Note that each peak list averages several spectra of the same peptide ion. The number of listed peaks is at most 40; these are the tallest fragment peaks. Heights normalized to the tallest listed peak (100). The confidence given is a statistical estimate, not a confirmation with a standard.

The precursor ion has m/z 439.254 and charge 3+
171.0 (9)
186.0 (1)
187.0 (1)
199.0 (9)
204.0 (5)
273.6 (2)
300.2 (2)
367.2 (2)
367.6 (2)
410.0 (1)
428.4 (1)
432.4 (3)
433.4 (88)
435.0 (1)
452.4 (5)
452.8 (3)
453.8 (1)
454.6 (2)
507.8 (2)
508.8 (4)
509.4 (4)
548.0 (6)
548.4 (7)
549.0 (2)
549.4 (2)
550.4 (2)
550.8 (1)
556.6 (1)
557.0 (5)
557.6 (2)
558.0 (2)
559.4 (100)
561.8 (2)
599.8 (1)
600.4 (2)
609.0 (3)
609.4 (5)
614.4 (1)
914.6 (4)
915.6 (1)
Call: VVTIVEEVKDGK
How sure: 99%
Mods: none
Calculated mass: 1314.7395 Da
Backbone bonds with an ion: 5 of 11
Stretches of unproven order: V5-D10, G11-K12
Fragment matches: 171.0 (a2+), 199.0 (b2+), 204.0 (y2+), 433.4 (parent-H2O+++), 452.4 (y8++), 508.8 (y9++), 550.4 (y10-H2O++), 557.0 (b10++), 559.4 (y10++), 609.0 (y11++)

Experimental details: Taxonomy: Danio rerio. Precursor fragmentation: CID. Fragments were measured at unit resolution, so match them within 0.5 m/z.